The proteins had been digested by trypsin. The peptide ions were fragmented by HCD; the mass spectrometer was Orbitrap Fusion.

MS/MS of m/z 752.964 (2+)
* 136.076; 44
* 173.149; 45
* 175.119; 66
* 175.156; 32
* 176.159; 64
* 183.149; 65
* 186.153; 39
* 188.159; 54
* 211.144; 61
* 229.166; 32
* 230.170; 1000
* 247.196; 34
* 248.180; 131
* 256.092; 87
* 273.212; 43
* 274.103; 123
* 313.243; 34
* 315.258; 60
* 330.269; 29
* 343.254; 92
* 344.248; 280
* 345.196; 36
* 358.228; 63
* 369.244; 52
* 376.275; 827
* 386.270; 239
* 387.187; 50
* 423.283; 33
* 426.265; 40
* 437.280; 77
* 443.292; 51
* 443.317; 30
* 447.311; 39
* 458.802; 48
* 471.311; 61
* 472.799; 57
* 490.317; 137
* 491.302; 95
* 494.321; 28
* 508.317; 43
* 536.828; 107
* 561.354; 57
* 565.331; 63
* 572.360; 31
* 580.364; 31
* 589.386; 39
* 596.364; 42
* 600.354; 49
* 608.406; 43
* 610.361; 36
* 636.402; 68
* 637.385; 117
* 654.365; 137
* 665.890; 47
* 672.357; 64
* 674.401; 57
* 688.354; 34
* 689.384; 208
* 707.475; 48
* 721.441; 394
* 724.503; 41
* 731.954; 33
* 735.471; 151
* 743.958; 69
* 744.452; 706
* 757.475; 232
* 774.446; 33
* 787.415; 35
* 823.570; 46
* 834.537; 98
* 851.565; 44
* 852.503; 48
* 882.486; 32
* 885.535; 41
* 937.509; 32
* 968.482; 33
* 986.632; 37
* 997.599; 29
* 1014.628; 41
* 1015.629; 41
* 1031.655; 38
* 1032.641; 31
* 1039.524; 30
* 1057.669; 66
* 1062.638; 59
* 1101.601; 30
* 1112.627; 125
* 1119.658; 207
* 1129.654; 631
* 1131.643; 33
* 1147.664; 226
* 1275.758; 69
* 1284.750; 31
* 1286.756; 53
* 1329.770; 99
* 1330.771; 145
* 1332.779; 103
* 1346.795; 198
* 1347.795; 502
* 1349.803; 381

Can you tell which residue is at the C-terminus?
Lysine, written K.

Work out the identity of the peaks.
{"376.275": "y(1) +K(+229.16)", "491.302": "y(2) +D", "654.365": "y(3) +Y", "852.503": "y(5) +VV", "1062.638": "y(7) +PL", "1119.658": "y(8) +G", "386.270": "b(1) +(+229.16)-R", "443.292": "b(2) +G", "851.565": "b(6)", "1014.628": "b(7) +Y", "1129.654": "b(8) +D", "565.331": "b(8) 2+", "426.265": "b(2)-NH3", "636.402": "b(4)-NH3", "735.471": "b(5)-NH3", "834.537": "b(6)-NH3", "997.599": "b(7)-NH3", "1112.627": "b(8)-NH3", "823.570": "a(6)", "986.632": "a(7)", "743.958": "precursor-H2O 2+", "744.452": "precursor-NH3 2+", "136.076": "Imm-Y", "230.170": "tag ion", "1015.629": "b(7) 13C"}

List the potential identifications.
(+229.16)-RGPLVVYDK(+229.16)
Certainty: 98%
Competing matches: nothing close

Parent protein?
Large ribosomal subunit protein uL4 (RpL4, P09180), residues 208 to 216; number of other genes with the same peptide: 1.